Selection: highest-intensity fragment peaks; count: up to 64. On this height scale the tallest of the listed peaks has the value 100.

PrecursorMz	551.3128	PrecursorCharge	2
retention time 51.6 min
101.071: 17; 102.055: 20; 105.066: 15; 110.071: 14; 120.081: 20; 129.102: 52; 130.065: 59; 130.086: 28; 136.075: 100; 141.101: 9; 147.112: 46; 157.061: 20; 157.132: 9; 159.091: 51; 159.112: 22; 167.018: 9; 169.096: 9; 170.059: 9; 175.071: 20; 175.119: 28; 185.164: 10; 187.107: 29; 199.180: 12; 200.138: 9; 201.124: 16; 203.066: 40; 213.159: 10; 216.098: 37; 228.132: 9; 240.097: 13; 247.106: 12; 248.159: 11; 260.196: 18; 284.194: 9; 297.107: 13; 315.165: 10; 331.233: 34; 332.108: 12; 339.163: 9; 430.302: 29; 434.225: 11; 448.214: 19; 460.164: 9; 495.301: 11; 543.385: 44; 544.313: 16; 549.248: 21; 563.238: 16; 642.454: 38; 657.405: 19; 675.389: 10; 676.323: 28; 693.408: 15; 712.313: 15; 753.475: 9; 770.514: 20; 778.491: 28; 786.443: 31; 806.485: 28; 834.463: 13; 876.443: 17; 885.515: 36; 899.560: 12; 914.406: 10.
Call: SDEQVIVALK (low, 50%) or SDEQVIVAIK (low, 50%)
I/L variants: identical fragment masses.
Observed mass: 1100.611 Da
Fragment matches under the best match:
ion	m/z
Q immonium	101.071
E immonium	102.055
y1-H2O	129.102
y1-NH3	130.086
y1	147.112
a2	175.071
b2	203.066
y2	260.196
internal IVA	284.194
y3	331.233
b3	332.108
y4	430.302
b4	460.164
y5	543.385
y6	642.454
y7	770.514
y8	899.560

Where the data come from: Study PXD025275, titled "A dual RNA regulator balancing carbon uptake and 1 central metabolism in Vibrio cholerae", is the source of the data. Source organism: Vibrio cholerae O1 biovar El Tor str. N16961. Peptides were produced with trypsin as the protease. The mass spectrometer used was Q Exactive Plus, with HCD as the fragmentation method.